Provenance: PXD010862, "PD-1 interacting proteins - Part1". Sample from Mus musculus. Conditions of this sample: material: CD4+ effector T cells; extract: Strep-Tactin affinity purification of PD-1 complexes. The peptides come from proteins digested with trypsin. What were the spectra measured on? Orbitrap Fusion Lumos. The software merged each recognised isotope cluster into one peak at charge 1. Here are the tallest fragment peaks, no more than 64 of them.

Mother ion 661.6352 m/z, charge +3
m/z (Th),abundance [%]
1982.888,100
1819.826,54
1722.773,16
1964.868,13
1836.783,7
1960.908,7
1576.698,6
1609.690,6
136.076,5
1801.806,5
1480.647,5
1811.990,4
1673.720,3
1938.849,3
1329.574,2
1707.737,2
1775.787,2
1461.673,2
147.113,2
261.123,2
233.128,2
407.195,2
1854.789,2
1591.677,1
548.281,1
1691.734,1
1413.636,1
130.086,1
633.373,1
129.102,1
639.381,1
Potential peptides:
#1 YPIEHGIITNWDDMEK with a sodium ion in place of a proton (+21.982 Da); the site is not settled (0.90)
Precursor neutral mass: 1981.884 Da
Explained peaks: 147.113 y1; 407.195 y3; 1480.647 y12; 1609.690 y13; 1722.773 y14; 1819.826 y15; 261.123 b2; 1461.673 b12; 1576.698 b13; 1707.737 b14; 1836.783 b15; 129.102 y1-H2O; 130.086 y1-NH3; 1591.677 y13-H2O; 1801.806 y15-H2O; 233.128 a2; 1982.888 precursor; 136.076 Imm-Y